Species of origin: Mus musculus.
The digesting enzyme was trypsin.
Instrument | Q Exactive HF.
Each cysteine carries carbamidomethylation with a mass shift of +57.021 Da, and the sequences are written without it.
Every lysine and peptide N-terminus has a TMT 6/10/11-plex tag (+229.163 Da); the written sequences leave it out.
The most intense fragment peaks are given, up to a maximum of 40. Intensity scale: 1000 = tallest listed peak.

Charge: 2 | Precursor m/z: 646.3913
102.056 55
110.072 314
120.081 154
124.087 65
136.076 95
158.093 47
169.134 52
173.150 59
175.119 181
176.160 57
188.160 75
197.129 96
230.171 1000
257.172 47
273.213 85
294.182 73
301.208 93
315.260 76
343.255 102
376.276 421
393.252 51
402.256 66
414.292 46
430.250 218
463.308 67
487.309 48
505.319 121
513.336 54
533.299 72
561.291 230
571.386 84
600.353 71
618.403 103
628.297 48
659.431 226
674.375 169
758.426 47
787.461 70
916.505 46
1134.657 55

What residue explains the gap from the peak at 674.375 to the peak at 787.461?
The peaks are 113.086 apart, matching leucine or isoleucine (L/I) with residue mass 113.084.

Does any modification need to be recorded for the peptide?
No reportable modification.

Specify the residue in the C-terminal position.
Lysine (K).

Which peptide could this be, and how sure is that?
AEMIIEK
Confidence: 0.99

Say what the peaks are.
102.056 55 Imm-E
110.072 314 ?
120.081 154 ?
124.087 65 ?
136.076 95 ?
158.093 47 ?
169.134 52 ?
173.150 59 ?
175.119 181 ?
176.160 57 ?
188.160 75 ?
197.129 96 ?
230.171 1000 cleaved tag
257.172 47 ?
273.213 85 a1
294.182 73 ?
301.208 93 b1
315.260 76 ?
343.255 102 ?
376.276 421 y1
393.252 51 ?
402.256 66 a2
414.292 46 ?
430.250 218 b2
463.308 67 ?
487.309 48 y2-H2O
505.319 121 y2
513.336 54 ?
533.299 72 a3
561.291 230 b3
571.386 84 ?
600.353 71 ?
618.403 103 y3
628.297 48 ?
659.431 226 ?
674.375 169 b4
758.426 47 ?
787.461 70 b5
916.505 46 b6
1134.657 55 ?